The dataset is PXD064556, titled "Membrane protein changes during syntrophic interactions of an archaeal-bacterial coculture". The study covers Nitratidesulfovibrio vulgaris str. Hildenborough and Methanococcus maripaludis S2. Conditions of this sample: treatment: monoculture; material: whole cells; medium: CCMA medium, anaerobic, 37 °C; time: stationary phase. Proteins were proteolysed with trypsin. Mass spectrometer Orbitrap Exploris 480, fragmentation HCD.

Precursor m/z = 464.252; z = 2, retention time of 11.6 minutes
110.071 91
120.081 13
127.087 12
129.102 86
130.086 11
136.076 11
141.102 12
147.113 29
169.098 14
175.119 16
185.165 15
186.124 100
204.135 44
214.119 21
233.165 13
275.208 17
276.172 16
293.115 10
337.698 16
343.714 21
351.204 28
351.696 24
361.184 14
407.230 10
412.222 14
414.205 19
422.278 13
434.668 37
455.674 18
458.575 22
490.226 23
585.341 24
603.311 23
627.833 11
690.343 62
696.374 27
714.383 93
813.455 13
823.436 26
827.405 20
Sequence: NVEYFKK
How sure: 99%
Next best: n/a
Modified residues: none
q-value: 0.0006
Species: Methanococcus maripaludis
Measured neutral mass: 926.489 Da
Ions assigned:
110.071 91 unknown
120.081 13 imm(F)
127.087 12 unknown
129.102 86 y1-H2O
130.086 11 y1-NH3
136.076 11 imm(Y)
141.102 12 unknown
147.113 29 y1
169.098 14 unknown
175.119 16 unknown
185.165 15 unknown
186.124 100 a2
204.135 44 unknown
214.119 21 b2
233.165 13 unknown
275.208 17 y2
276.172 16 unknown
293.115 10 unknown
337.698 16 unknown
343.714 21 unknown
351.204 28 unknown
351.696 24 unknown
361.184 14 unknown
407.230 10 y6^2
412.222 14 unknown
414.205 19 unknown
422.278 13 y3
434.668 37 unknown
455.674 18 unknown
458.575 22 unknown
490.226 23 unknown
585.341 24 y4
603.311 23 unknown
627.833 11 unknown
690.343 62 unknown
696.374 27 y5-H2O
714.383 93 y5
813.455 13 y6
823.436 26 unknown
827.405 20 unknown